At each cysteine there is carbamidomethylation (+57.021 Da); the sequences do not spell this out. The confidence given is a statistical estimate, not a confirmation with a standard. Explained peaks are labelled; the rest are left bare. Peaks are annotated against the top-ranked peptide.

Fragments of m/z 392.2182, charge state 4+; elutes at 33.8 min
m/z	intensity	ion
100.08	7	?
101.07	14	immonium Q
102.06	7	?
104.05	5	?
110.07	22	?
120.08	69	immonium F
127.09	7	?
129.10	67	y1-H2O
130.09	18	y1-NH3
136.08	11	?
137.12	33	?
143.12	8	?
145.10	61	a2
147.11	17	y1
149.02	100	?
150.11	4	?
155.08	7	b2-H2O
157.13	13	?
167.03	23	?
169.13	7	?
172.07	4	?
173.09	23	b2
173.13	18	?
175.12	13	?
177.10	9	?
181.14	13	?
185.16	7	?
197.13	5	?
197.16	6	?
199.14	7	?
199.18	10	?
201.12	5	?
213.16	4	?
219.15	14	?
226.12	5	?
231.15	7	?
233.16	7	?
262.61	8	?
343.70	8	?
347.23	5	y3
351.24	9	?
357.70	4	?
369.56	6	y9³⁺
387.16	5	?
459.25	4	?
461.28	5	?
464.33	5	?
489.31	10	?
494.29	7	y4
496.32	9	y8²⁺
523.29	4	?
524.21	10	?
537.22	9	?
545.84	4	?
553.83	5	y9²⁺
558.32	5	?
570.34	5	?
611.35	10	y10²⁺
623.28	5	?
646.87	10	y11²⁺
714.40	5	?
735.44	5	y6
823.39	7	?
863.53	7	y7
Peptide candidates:
1. TATADDKKLQFSLK, confident
Calculated monoisotopic mass: 1564.8461 Da | Precursor mass error: -1.5 ppm | Bond coverage: 10 of 13 | Precursor neutral mass: 1564.844 Da | Residues whose order the peaks leave open: T1-A2, L9-Q10, S12-L13

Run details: The sample comes from Homo sapiens. Sample details: material: cell lysate; method: SILAC, Q Exactive; silac pair: MCF-10A vs MCF-7. Cleavage enzyme: trypsin. The fragmentation method was HCD.